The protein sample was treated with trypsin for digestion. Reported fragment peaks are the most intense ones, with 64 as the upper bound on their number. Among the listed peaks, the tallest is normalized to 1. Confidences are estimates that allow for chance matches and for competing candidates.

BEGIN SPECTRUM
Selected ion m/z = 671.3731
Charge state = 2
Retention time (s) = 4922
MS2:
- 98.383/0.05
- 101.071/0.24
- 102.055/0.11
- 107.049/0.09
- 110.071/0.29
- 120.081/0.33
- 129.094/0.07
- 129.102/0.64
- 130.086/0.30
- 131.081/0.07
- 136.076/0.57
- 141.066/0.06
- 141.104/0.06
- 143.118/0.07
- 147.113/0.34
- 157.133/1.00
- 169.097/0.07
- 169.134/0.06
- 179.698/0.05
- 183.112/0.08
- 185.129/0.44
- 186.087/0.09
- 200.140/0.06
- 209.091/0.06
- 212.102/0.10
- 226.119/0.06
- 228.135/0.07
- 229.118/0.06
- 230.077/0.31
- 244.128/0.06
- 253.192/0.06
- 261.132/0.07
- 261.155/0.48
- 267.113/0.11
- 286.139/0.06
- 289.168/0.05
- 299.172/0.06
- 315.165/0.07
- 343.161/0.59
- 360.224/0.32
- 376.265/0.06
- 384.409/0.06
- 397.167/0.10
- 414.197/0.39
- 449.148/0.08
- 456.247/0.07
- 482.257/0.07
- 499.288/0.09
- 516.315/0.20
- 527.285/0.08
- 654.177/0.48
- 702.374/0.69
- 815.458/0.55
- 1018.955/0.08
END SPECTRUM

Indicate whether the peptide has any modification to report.
None to report.

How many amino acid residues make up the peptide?
Length: 13 residues.

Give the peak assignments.
a2: 157.133
y7: 702.374
y1-H2O: 129.102
LND internal: 343.161
y8: 815.458
y2: 261.155
b2: 185.129
b4: 414.197
y1: 147.113
y3: 360.224
ND internal: 230.077
y1-NH3: 130.086
y5: 516.315
Imm-E: 102.055
b4-NH3: 397.167
y5-NH3: 499.288
b5: 527.285
LNDL internal: 456.247
LN internal: 228.135
DL internal: 229.118
y2-NH3: 244.128
LN-CO internal: 200.140
EGV internal: 286.139
b3: 299.172

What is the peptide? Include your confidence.
ALNDLLGEGVVNK - very strong

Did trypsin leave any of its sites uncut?
Zero missed sites.

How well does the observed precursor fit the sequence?
The deviation from the calculated m/z of 671.3723 is +1.2 ppm.